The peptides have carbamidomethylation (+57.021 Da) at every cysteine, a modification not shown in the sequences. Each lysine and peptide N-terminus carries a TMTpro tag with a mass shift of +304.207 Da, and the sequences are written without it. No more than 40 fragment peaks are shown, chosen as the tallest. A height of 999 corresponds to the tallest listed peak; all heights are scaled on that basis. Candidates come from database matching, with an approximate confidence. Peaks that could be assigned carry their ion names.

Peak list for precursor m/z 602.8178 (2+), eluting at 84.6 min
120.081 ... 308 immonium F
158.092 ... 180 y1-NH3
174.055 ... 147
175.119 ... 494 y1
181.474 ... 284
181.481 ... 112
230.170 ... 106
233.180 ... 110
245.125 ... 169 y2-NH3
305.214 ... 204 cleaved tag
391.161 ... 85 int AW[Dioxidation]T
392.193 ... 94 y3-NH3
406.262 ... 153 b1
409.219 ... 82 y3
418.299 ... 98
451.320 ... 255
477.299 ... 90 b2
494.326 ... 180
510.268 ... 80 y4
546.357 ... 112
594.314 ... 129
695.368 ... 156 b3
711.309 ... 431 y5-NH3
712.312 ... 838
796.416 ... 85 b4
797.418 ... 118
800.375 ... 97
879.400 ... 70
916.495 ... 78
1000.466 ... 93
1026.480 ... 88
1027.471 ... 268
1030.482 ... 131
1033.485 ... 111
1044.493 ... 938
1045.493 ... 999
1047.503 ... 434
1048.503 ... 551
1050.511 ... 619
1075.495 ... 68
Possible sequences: {"TAW[Dioxidation]TFSR": "probable"}
Mods: dioxidation on W3; Elemental formula: C48[13C]7H82N12[15N]2O16; Monoisotopic mass: 1203.6209 Da; Explained intensity: 27%; Cleavages seen: 5 of 6; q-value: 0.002; Protein: Lactoylglutathione lyase (Glo1, Q9CPU0); Species: Mus musculus; Measured neutral mass: 1203.621 Da

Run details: Species in the dataset: Homo sapiens and Mus musculus. Urea lysis, reduction and alkylation, methanol-chloroform precipitation, Lys-C/trypsin digestion, TMTpro 16-plex labelling, high-pH reverse-phase fractionation into 20 pooled fractions, LC-MS/MS on an Orbitrap Eclipse. Peptides were produced with trypsin as the protease. Run on Orbitrap Eclipse, fragmented with HCD.